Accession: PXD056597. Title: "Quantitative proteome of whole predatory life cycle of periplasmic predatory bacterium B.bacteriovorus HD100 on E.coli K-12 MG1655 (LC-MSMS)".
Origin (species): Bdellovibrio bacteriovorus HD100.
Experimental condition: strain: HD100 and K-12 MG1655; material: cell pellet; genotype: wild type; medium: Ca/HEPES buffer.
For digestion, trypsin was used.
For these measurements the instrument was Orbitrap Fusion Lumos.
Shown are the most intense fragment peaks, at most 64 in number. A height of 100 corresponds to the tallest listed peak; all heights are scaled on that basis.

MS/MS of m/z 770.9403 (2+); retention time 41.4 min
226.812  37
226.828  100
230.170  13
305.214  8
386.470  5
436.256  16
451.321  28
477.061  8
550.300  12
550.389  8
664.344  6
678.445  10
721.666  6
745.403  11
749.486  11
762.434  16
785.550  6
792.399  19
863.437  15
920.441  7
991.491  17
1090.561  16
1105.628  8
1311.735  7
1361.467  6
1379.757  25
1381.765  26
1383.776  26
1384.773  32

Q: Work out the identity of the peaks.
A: y1 +K[TMTpro] 451.321, y2 +V 550.389, y3 +Q 678.445, y4 +A 749.486, y7 +NNQ 1105.628, b1 +[TMTpro]-M 436.256, b2 +N 550.300, b3 +N 664.344, b4 +Q 792.399, b5 +A 863.437, b6 +Q 991.491, b7 +V 1090.561, p-NH3++ 762.434, tag ion 305.214

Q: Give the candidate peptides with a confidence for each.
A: [TMTpro]-MNNQAQVK[TMTpro] 99%

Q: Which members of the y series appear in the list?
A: y1, y2, y3, y4 and y7.

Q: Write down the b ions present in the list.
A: b1, b2, b3, b4, b5, b6 and b7.

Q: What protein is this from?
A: GTPase HflX (hflX, Q6MM17), residues 1 to 8.

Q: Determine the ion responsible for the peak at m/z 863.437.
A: At m/z 863.437 the ion is b5, which denotes the first 5 residues (MNNQA), charge 1+.